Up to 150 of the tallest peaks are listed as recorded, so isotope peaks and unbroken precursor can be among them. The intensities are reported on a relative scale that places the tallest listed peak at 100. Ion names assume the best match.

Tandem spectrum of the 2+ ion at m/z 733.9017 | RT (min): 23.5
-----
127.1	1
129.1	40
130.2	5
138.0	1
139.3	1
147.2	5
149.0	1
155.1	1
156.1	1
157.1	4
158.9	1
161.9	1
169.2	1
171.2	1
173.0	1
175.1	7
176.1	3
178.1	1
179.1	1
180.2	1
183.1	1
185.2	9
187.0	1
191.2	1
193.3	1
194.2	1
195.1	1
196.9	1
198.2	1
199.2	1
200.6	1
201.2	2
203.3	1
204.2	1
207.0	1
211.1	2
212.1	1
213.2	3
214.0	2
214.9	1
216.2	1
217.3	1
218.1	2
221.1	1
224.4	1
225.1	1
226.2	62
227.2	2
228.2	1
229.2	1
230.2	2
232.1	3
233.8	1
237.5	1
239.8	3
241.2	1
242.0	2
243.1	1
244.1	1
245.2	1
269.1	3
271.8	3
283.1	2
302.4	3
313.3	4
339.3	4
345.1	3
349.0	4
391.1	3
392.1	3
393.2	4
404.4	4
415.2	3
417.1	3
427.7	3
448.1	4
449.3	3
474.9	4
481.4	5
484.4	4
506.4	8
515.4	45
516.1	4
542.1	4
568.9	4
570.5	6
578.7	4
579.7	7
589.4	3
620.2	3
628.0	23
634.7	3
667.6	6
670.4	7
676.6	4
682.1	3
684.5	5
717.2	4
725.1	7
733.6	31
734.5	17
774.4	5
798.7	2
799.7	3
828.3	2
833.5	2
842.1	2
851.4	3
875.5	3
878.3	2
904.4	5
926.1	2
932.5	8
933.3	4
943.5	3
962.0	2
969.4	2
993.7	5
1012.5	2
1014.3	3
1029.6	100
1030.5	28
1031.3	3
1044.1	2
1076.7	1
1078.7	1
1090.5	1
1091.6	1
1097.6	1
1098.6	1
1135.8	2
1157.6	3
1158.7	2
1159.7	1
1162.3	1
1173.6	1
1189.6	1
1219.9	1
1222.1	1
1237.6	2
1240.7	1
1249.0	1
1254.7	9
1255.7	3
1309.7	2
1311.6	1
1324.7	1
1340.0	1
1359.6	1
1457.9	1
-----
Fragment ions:
- 175.1: y1 +R
- 404.4: y3 +QT
- 620.2: y5 +SE
- 774.4: y7 +GP
- 875.5: y8 +T
- 932.5: y9 +G
- 1029.6: y10 +P
- 1157.6: y11 +K
- 1254.7: y12 +P
- 628.0: y12++
- 684.5: y13++ +L
- 213.2: b2 +VL
- 157.1: y1-H2O
- 1012.5: y10-NH3
- 506.4: y10-H2O++
- 1237.6: y12-NH3
- 185.2: a2
- 515.4: y10++ or y4-H2O
- 933.3: y9 iso1
- 1030.5: y10 iso1
- 1158.7: y11 iso1
- 1255.7: y12 iso1
Peptide call: VLPKPGTGPSEQTR (0.99)
PTMs: none; Precursor mass error: -0.0 ppm; Bond coverage: 10 of 13; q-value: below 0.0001; Protein: Saccharopine dehydrogenase (MSMEG_4632, A0R157); Location: 317-330; Neutral mass: 1465.789 Da

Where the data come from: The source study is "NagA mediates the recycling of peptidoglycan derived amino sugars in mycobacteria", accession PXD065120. The sample was sourced from Mycolicibacterium smegmatis. Conditions of this sample: material: whole cells; medium: Middlebrook 7H9; time: mid-exponential phase (OD600 0.8); genotype: wild type. The enzyme used for digestion was trypsin. Analysis was carried out on Orbitrap Fusion. Fragments were measured at unit resolution, so match them within 0.5 m/z.